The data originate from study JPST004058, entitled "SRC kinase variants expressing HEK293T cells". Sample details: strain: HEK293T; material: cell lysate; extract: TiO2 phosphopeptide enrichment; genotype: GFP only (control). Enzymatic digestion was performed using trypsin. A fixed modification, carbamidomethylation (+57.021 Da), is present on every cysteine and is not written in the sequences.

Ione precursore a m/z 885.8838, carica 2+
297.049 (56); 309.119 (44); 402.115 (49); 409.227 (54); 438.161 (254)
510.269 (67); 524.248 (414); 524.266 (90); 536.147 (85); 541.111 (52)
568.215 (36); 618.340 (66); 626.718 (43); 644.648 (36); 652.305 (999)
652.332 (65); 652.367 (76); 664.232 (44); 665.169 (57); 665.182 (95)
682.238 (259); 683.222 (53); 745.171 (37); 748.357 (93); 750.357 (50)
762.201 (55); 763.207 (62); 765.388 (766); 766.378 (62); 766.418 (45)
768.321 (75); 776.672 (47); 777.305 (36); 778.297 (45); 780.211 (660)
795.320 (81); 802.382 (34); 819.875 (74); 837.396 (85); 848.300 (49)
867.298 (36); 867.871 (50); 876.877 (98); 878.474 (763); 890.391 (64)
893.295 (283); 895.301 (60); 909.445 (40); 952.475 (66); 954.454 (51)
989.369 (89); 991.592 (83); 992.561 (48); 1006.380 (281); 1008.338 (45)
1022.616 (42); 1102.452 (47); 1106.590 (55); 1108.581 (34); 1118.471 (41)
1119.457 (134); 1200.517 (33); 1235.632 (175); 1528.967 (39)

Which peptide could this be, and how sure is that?
(pyro)-QQS(ph)EEDLLLQDFSR (confidence 99%)

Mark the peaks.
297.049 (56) [internal-S(ph)E]; 309.119 (44) [b3-H3PO4]; 402.115 (49) [?]; 409.227 (54) [y3]; 438.161 (254) [b4-H3PO4]
510.269 (67) [?]; 524.248 (414) [y4]; 524.266 (90) [?]; 536.147 (85) [b4]; 541.111 (52) [?]
568.215 (36) [?]; 618.340 (66) [?]; 626.718 (43) [?]; 644.648 (36) [?]; 652.305 (999) [y5]
652.332 (65) [?]; 652.367 (76) [?]; 664.232 (44) [?]; 665.169 (57) [?]; 665.182 (95) [b5]
682.238 (259) [b6-H3PO4]; 683.222 (53) [?]; 745.171 (37) [?]; 748.357 (93) [y6-NH3]; 750.357 (50) [?]
762.201 (55) [b6-H2O]; 763.207 (62) [?]; 765.388 (766) [y6]; 766.378 (62) [?]; 766.418 (45) [?]
768.321 (75) [?]; 776.672 (47) [?]; 777.305 (36) [?]; 778.297 (45) [?]; 780.211 (660) [b6]
795.320 (81) [b7-H3PO4]; 802.382 (34) [?]; 819.875 (74) [?]; 837.396 (85) [?]; 848.300 (49) [?]
867.298 (36) [?]; 867.871 (50) [?]; 876.877 (98) [precursor-H2O^2]; 878.474 (763) [y7]; 890.391 (64) [?]
893.295 (283) [b7]; 895.301 (60) [?]; 909.445 (40) [?]; 952.475 (66) [?]; 954.454 (51) [?]
989.369 (89) [?]; 991.592 (83) [?]; 992.561 (48) [?]; 1006.380 (281) [b8]; 1008.338 (45) [?]
1022.616 (42) [?]; 1102.452 (47) [b9-NH3]; 1106.590 (55) [y9]; 1108.581 (34) [?]; 1118.471 (41) [?]
1119.457 (134) [b9]; 1200.517 (33) [?]; 1235.632 (175) [y10]; 1528.967 (39) [?]

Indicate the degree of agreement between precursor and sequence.
The m/z should be 885.8827 in theory, so the error is +1.2 ppm.

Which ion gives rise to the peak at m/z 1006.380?
Peak m/z 1006.380 -> b8: the first 8 residues (QQSEEDLL), charge 1+.

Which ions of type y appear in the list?
y3, y4, y5, y6, y7, y9 and y10.

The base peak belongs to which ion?
Identity of m/z 652.305: y5 - the last 5 residues (QDFSR), charge 1+.